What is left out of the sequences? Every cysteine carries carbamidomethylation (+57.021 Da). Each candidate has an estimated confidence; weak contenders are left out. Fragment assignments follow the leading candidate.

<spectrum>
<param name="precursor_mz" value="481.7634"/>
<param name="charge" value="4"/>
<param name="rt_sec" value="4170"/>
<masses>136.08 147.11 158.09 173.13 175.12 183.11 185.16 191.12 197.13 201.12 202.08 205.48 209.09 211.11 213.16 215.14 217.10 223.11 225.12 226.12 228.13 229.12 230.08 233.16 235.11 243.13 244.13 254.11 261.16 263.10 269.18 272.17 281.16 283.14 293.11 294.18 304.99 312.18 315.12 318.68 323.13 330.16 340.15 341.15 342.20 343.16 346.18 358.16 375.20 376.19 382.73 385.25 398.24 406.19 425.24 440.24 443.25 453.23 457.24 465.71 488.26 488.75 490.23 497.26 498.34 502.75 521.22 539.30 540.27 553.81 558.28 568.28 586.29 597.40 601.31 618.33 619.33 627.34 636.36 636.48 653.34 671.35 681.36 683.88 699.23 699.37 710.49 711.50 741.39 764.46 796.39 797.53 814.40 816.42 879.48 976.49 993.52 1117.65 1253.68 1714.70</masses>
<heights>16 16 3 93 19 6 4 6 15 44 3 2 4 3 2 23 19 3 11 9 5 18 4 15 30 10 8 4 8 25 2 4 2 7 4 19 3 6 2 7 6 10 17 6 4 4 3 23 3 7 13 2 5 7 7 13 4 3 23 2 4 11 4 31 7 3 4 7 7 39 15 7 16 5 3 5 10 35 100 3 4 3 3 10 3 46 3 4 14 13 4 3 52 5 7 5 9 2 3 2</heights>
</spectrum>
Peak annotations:
m/z 158.09: y1-17
m/z 173.13: a2
m/z 175.12: y1
m/z 183.11: b2-18
m/z 197.13: int. PV
m/z 201.12: b2
m/z 202.08: int. ND-28
m/z 211.11: int. VE-18
m/z 215.14: int. EL-28
m/z 225.12: int. EL-18
m/z 228.13: int. LN
m/z 229.12: int. VE
m/z 230.08: int. ND
m/z 233.16: int. IF-28
m/z 243.13: int. EL
m/z 244.13: int. DK
m/z 261.16: int. IF
m/z 312.18: y2
m/z 318.68: y5^2
m/z 330.16: b3
m/z 340.15: int. ELD-18
m/z 342.20: int. VEL
m/z 343.16: int. LND
m/z 358.16: int. ELD
m/z 375.20: int. FLN
m/z 376.19: int. DIF
m/z 382.73: y6^2
m/z 425.24: b4-18
m/z 440.24: y3
m/z 443.25: b4
m/z 488.26: y8-18^2
m/z 488.75: y8-17^2
m/z 490.23: int. FLND
m/z 497.26: y8^2
m/z 539.30: y4
m/z 540.27: b5-18
m/z 553.81: y9^2
m/z 558.28: b5
m/z 618.33: y10-18^2
m/z 619.33: y5-17
m/z 627.34: y10^2
m/z 636.36: y5
m/z 653.34: b6-18
m/z 671.35: b6
m/z 683.88: y11^2
m/z 741.39: y12^2
m/z 764.46: y6
m/z 879.48: y7
m/z 976.49: y8-17
m/z 993.52: y8
m/z 1253.68: y10
Suggested sequence: TVELDIFLNDKPVQHR (99%)
Molecular formula: C86H138N24O26 | Precursor error: +1.6 ppm | Bond coverage: 14 of 15 | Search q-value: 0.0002 | Residues whose order the peaks leave open: T1-V2

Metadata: The proteins underwent trypsin digestion. The mass spectrometer used was Q Exactive HF-X, with HCD as the fragmentation method.